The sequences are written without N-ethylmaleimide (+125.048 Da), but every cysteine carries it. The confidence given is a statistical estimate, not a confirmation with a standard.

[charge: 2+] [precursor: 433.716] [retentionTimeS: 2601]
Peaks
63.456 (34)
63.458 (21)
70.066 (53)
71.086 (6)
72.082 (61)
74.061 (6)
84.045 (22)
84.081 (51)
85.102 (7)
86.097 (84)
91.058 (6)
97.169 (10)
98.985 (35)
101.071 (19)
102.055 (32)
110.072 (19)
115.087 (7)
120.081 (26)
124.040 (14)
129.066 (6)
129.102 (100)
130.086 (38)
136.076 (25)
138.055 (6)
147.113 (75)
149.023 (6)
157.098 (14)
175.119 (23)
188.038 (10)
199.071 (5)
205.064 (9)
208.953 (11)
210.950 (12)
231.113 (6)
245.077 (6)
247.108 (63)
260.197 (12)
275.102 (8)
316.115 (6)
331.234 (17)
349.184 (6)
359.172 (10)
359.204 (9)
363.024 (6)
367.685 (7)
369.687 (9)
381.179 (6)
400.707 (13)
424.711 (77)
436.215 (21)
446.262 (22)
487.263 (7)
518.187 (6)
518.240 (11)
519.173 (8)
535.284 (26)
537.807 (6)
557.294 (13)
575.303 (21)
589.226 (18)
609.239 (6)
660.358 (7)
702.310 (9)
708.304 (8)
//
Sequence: QYEDAIK
ID confidence: very strong, 99%
Mods: none
Chemical formula: C38H59N9O14
Theoretical neutral mass: 865.4181 Da
Matched intensity: 51%
Bonds covered: 6 of 6
Observed mass: 865.417 Da
Stretches of unproven order: none
Explained peaks: immonium E-H2O = 84.045, immonium K-NH3 = 84.081, immonium L/I = 86.097, a1 = 101.071, immonium E = 102.055, y1-H2O = 129.102, y1-NH3 = 130.086, immonium Y = 136.076, y1 = 147.113, y2 = 260.197, b2-NH3 = 275.102, int. EDA = 316.115, y3 = 331.234, y6^2 = 369.687, parent-H2O^2 = 424.711, y4 = 446.262, b4-H2O = 518.187, b4-NH3 = 519.173, y5-H2O = 557.294, y5 = 575.303, b5-H2O = 589.226, b6-H2O = 702.310
Probable second peptide in the scan: M[Oxidation]KQNPFVSSSR/3 at m/z 432.88, with y1 = 175.119, y3 = 349.184, y4 = 436.215, b4 = 518.240, y5 = 535.284

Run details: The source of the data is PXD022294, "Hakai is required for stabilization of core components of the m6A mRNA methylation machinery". Sample origin: Drosophila melanogaster. Sample details: strain: S2R+; material: cells; genotype: control knockdown (lacZ dsRNA). Proteins were digested with trypsin. Recorded with HCD fragmentation (instrument: Q Exactive Plus).